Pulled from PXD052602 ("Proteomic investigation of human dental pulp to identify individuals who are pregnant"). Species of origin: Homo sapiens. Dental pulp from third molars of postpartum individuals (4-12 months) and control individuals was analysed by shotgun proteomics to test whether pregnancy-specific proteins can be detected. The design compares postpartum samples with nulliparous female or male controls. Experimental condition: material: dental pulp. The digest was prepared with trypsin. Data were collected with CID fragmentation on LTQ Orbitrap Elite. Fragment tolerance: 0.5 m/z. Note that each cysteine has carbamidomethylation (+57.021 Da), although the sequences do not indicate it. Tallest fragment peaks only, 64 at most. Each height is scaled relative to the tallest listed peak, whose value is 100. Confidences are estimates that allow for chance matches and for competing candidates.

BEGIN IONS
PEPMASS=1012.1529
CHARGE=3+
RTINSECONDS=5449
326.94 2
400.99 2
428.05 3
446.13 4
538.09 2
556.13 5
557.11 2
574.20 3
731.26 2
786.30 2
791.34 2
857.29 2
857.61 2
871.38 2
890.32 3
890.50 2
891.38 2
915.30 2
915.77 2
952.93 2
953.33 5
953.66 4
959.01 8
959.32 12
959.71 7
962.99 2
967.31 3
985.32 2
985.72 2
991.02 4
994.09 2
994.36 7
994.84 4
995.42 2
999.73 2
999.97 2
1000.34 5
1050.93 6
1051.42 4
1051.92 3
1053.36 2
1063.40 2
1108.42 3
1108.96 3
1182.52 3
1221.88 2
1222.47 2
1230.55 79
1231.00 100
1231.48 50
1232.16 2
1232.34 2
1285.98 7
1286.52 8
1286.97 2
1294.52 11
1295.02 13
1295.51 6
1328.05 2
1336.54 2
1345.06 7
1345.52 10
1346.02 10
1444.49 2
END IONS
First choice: GTWTQPFDLASTREENFYVDETTVVK as its M+1 isotope
Chance of being right: 45%
Could also be: GTWTQPFDLASTREEN(deam)FYVDETTVVK - 30%
Measured neutral mass: 3033.437 Da (M+1 peak)
Identified fragments (first sequence):
  890.50 y8
  959.01 y16^2+
  1050.93 y18^2+
  1231.00 y21^2+
  574.20 b5
  991.02 b17^2+
  1286.52 b22-17^2+ or y22-17^2+
  1294.52 b22^2+ or y22^2+
  1345.52 y23^2+ or b23^2+